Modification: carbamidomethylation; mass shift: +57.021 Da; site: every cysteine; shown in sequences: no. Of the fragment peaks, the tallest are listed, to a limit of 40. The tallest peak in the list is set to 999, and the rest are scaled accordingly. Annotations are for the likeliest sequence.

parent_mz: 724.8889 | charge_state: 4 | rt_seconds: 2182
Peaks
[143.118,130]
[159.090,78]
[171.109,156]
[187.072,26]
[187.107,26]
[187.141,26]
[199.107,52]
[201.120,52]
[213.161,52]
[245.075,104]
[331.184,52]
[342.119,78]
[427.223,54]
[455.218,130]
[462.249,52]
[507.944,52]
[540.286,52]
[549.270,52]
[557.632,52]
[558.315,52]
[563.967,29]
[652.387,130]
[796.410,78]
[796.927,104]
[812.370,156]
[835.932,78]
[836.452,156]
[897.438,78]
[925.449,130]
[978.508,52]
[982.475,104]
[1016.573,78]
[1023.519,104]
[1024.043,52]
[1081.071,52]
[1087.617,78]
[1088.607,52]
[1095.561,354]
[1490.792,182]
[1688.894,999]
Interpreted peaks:
652.387 → y5
1016.573 → y9
1087.617 → y10 +A
1490.792 → y14
1688.894 → y16 +PT
1023.519 → y19(2+) +DEI
796.410 → y22(3+) +DLL
171.109 → b2 +AV
1095.561 → b10
835.932 → y16-H2O(2+)
836.452 → y16-NH3(2+)
143.118 → a2
199.107 → internal PT
213.161 → internal VL
245.075 → internal ED
Likeliest peptide: AVLPEDLLDEIPTGFAQAGHVAHLNLR
Probability: 90%
Lower-ranked matches: -
Mods: none
Monoisotopic mass: 2895.5243 Da
Explained intensity: 62%
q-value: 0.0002
Stretches of unproven order: A1-V2, L3-E5, D6-L8, D9-E10, P12-T13, G14-Q17, G19-A22, H23-R27

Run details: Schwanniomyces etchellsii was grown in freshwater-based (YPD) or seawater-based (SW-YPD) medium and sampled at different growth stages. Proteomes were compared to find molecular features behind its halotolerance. Sample details: organism: Schwanniomyces etchellsii; strain: CECT 11406; material: yeast cells. Proteins were cut into peptides with trypsin. Measurements were performed with TripleTOF 6600+ as the instrument.